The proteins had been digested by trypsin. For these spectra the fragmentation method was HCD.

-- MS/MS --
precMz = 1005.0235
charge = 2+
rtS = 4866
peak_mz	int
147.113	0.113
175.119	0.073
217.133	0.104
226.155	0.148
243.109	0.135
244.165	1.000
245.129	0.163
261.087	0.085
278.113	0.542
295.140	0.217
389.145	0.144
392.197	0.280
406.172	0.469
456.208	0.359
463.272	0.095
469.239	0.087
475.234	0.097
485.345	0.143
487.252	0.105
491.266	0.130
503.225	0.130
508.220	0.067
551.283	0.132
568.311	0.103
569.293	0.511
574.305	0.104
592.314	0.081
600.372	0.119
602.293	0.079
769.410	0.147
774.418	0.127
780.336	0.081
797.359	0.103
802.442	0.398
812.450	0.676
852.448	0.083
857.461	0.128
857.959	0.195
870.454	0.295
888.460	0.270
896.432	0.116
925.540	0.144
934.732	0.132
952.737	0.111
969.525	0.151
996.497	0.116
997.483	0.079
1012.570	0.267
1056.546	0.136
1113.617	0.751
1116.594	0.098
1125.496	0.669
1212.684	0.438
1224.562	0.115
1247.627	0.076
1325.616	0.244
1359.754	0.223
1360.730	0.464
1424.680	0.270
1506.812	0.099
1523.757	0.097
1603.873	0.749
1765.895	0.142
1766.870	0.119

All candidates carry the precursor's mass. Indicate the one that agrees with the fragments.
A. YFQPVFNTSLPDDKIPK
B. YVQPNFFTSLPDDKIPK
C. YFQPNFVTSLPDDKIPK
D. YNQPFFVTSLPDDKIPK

Answer: D, YNQPFFVTSLPDDKIPK. b and y ion matches: 12 for A, 13 for B, 15 for C and 21 for D.

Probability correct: 99%
Ion assignments: 147.11: y1; 244.17: y2; 485.35: y4; 600.37: y5; 812.45: y7; 925.54: y8; 463.27: y8 2+; 1012.57: y9; 1113.62: y10; 1212.68: y11; 1359.75: y12; 1506.81: y13; 1603.87: y14; 802.44: y14 2+; 278.11: b2; 406.17: b3; 503.23: b4; 797.36: b6; 896.43: b7; 997.48: b8; 1765.90: b15; 226.16: y2-H2O; 857.46: y15-H2O 2+; 857.96: y15-NH3 2+; 261.09: b2-NH3; 389.15: b3-NH3; 780.34: b6-NH3; 475.23: a4; 217.13: int. PF-CO; 243.11: int. NQ; 245.13: int. PF; 392.20: int. PFF; 456.21: int. PDDK; 491.27: int. PFFV; 569.29: int. PDDKI; 592.31: int. PFFVT